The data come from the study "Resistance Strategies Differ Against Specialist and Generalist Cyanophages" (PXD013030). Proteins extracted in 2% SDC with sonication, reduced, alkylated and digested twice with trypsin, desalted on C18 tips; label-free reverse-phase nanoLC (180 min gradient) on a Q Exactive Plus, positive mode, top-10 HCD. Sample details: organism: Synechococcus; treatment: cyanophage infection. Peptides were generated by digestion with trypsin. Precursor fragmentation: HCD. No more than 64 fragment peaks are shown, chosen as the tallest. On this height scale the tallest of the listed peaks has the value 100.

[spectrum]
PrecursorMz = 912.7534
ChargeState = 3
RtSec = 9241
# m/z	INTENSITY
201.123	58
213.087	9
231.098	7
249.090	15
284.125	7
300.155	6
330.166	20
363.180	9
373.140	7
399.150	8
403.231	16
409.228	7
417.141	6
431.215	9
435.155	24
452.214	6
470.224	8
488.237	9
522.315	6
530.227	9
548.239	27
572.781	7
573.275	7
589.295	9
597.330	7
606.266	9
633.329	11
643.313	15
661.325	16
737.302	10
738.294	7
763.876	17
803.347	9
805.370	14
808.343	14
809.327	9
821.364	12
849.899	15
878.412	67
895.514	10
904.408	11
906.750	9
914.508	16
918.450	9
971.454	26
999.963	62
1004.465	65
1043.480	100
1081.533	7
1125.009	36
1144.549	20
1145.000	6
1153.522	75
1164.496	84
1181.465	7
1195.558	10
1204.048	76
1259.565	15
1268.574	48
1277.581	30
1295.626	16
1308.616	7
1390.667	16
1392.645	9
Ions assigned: b2 at 201.123; internal ET-H2O at 213.087; internal ET at 231.098; internal ADI at 300.155; b3 at 330.166; y3 at 403.231; b4 at 431.215; b5-H2O at 470.224; b5 at 488.237; y10^2 at 572.781; y5 at 589.295; y13^2 at 763.876; y7 at 805.370; y15^2 at 849.899; y16^2 at 878.412; parent-H2O^3 at 906.750; y8 at 918.450; y17^2 at 971.454; y18^2 at 999.963; y19^2 at 1043.480; y20^2 at 1125.009; y10 at 1144.549; y21-NH3^2 at 1145.000; y21^2 at 1153.522; y22^2 at 1204.048; y23-H2O^2 at 1259.565; y23^2 at 1268.574
Matches:
#1 SLETGYSGWGGDRPEPELSEADIDR (firm, 99%)
Elemental formula: C116H174N32O45; Precursor mass error: +2.7 ppm; Matched intensity: 58%; Cleavages seen: 15 of 24; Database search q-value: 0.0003